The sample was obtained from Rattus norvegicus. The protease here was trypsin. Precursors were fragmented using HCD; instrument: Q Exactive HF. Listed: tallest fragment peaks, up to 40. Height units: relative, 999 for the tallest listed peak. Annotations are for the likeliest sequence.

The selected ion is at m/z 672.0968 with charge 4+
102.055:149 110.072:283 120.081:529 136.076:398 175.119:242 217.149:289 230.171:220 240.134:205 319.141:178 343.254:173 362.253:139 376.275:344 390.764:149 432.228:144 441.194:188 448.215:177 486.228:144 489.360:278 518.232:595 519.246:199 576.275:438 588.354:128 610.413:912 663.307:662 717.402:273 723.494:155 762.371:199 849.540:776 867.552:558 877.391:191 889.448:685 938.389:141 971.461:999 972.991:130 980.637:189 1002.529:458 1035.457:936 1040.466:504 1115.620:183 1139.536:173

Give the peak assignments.
175.119 y1 +R, 448.215 y4 +ASD, 519.246 y5 +A, 576.275 y6 +G, 663.307 y7 +S, 762.371 y8 +V, 877.391 y9 +D, 1040.466 y10 +Y, 1139.536 y11 +V, 588.354 b4, 717.402 b5 +E, 889.448 b7 +N[Deamidated]G, 1002.529 b8 +I, 1115.620 b9 +I, 319.141 internal FGN, 432.228 internal IFGN, 102.055 immonium E, 120.081 immonium F, 136.076 immonium Y, 230.171 cleaved tag

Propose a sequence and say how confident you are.
[TMT6plex]-VASTEN[Deamidated]GIIFGNIVYDVSGAASDR (0.95)

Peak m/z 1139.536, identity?
m/z 1139.536 is labelled y11, which refers to the last 11 residues (VYDVSGAASDR), charge 1+.

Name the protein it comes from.
Coatomer subunit beta (Copb1, P23514), residues 791 to 814.